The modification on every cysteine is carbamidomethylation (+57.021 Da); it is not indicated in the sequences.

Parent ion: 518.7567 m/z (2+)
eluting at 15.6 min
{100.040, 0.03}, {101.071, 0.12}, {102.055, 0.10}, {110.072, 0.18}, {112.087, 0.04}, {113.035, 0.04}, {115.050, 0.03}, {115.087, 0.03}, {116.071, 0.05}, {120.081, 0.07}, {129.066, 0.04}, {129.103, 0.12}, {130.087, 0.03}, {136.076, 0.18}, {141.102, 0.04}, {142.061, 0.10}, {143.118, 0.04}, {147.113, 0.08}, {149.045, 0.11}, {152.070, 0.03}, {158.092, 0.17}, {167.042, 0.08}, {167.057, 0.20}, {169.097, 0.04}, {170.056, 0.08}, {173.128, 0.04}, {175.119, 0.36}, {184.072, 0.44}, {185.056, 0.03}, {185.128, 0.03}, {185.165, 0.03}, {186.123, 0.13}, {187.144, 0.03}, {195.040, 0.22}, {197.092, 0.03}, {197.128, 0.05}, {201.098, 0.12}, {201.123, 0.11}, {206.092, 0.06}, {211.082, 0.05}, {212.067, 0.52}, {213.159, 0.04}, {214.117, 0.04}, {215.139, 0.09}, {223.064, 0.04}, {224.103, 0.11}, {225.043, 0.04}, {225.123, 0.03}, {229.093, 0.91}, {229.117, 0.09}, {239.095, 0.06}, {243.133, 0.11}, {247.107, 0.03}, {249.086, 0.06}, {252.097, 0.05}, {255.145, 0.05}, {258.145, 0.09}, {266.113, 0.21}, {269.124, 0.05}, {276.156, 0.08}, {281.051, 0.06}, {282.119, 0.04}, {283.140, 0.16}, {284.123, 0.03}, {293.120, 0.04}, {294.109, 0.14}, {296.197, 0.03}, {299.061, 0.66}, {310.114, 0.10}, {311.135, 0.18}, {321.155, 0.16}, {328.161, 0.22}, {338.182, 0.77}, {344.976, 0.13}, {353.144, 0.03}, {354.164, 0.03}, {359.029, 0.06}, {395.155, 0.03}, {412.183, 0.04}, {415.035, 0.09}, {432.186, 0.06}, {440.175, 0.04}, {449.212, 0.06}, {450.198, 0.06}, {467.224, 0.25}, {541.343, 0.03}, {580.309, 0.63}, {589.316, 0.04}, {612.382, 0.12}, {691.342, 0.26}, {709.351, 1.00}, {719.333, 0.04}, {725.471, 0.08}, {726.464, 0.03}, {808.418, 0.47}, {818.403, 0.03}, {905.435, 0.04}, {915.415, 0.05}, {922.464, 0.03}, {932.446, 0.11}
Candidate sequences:
1. NNVEIEYR [secure]
Modifications: none
Formula: C44H69N13O16
Intensity explained: 56%
Bonds covered: 7 of 7
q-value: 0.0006
Residues whose order the peaks leave open: none
Peak labels:
102.055 imm E
112.087 imm R-17
136.076 imm Y
158.092 y1-17
175.119 y1
186.123 internal NV-28
201.098 a2
201.123 internal VE-28
211.082 b2-18
212.067 b2-17
214.117 internal NV
215.139 internal EI-28
225.123 internal EI-18
229.093 b2
229.117 internal VE
243.133 internal EI
311.135 b3-17
321.155 y2-17
328.161 b3
338.182 y2
440.175 b4-17
449.212 y3-18
450.198 y3-17
467.224 y3
580.309 y4
691.342 y5-18
709.351 y5
808.418 y6
905.435 y7-17
922.464 y7

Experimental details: Source species: Pteropus alecto. Experimental condition: strain: PaKi (bat kidney cell line); material: cell lysate immunoprecipitate; treatment: Sindbis virus (SINV-GFP) infection; dose: MOI 0.5; time: 24 h post infection; extract: J2 anti-dsRNA antibody pull-down. The protease used was trypsin. The fragmentation method was HCD, and the measurements were made on Q Exactive HF.